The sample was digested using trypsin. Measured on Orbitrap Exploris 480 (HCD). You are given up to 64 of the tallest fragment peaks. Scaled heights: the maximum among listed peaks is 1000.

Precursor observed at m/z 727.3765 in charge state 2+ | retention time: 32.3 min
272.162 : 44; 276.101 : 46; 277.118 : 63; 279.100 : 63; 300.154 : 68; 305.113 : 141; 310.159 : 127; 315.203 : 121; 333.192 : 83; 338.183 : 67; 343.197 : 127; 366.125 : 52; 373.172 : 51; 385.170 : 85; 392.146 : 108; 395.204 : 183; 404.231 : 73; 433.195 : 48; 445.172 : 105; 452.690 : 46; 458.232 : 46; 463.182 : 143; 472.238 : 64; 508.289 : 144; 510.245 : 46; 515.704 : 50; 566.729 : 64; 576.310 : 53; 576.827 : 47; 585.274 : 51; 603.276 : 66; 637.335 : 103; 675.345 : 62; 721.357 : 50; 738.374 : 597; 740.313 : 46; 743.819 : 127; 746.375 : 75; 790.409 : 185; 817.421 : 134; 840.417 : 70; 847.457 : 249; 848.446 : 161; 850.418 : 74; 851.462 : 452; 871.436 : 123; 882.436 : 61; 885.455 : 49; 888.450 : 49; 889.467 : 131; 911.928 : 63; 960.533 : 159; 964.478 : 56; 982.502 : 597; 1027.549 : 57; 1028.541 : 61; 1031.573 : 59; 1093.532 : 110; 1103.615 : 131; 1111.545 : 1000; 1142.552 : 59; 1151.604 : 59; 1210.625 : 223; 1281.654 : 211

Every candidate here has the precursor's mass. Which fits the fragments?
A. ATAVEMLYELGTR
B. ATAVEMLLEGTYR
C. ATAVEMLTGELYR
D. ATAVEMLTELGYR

ATAVEMLTELGYR (D). Matched b and y ions by option: 10 for A, 10 for B, 12 for C and 14 for D.

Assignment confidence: high, 90%
Fragment matches: int TAV 272.162 | int AVE 300.154 | a4 315.203 | y2 338.183 | b4 343.197 | y3 395.204 | b5 472.238 | y4 508.289 | b6-H2O 585.274 | b6 603.276 | y5 637.335 | y6-NH3 721.357 | y6 738.374 | b8 817.421 | y7 851.462 | y8 982.502 | y9-H2O 1093.532 | y9 1111.545 | y10 1210.625 | y11 1281.654